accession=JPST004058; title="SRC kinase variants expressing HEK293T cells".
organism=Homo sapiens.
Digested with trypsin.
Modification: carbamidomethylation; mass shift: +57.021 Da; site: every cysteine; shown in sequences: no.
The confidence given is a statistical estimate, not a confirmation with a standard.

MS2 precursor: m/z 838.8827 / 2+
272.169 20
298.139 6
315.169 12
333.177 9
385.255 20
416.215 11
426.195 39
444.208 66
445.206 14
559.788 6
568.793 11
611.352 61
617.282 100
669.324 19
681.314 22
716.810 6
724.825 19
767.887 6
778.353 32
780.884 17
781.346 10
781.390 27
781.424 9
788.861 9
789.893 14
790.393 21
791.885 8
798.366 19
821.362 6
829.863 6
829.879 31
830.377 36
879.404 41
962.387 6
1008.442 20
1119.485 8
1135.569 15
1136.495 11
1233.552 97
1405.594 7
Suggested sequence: LDSQPQETS(+79.97)PELPR
How sure: 0.99
Other candidates: none close
Modified residues: phosphorylation on S9 | Cleavages seen: 10 of 13 | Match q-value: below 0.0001 | Protein match: TRAF-type zinc finger domain-containing protein 1 (TRAFD1, O14545) | Protein positions: 407-420 | Protein's organism: Homo sapiens | Measured neutral mass: 1675.751 Da | Residues the ladder does not order: L1-D2, P10-E11, P13-R14
Peak assignments:
272.169	y2
298.139	b3-H2O
385.255	y3
416.215	a4
426.195	b4-H2O
444.208	b4
611.352	y5
617.282	y10++
669.324	b6
681.314	y11++
724.825	y12++
778.353	y6
781.346	b7-NH3
781.424	y7-H3PO4
789.893	p-H3PO4++
790.393	p-H3PO4++ isotope
798.366	b7
829.879	p-H2O++
830.377	p-NH3++
879.404	y7
1008.442	y8
1119.485	y9-NH3
1135.569	y10-H3PO4
1136.495	y9
1233.552	y10
1405.594	b12